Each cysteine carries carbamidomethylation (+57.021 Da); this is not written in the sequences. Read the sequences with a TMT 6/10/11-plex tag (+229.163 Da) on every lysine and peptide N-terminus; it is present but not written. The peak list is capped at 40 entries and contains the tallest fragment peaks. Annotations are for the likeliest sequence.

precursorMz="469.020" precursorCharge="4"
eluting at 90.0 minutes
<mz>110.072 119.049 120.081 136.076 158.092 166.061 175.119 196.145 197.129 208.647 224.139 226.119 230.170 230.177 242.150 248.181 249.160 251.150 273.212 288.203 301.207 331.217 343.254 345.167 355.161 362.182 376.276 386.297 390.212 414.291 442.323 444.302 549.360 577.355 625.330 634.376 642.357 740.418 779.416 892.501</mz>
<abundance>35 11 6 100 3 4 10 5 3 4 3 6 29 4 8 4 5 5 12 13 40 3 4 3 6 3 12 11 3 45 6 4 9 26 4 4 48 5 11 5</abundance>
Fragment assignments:
136.076	immonium Y
642.357	y5
414.291	b2
301.207	b1
110.072	immonium H
230.170	tag ion
577.355	b3
288.203	y2
273.212	a1
386.297	a2
779.416	y6
175.119	y1
549.360	a3
242.150	internal-LQ
226.119	internal-PQ
355.161	internal-PQE
892.501	y7
251.150	internal-IH
740.418	b4
625.330	y5-NH3
390.212	y6^2
158.092	y1-NH3
Suggested sequence: ALYYLQIHPQELR
Match confidence: 99%
Modified residues: only the fixed ones
Molecular formula: C85[13C]4H138N21[15N]O22
Calculated mass: 1872.0461 Da
Share of listed intensity explained: 83%
Bond coverage: 9 of 12
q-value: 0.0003
From protein: DNA damage-binding protein 1 (DDB1, Q16531)
Residues: 515-527
Protein's organism: Homo sapiens
Order not shown by the fragments: L5-Q6, P9-E11

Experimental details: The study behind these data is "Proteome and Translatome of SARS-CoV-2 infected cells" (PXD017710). The biological source of the sample is Homo sapiens. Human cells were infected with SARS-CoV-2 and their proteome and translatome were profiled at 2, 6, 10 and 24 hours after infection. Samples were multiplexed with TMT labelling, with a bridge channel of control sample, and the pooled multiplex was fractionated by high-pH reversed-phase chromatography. Proteins were cut into peptides with trypsin. Setup: Q Exactive HF, HCD.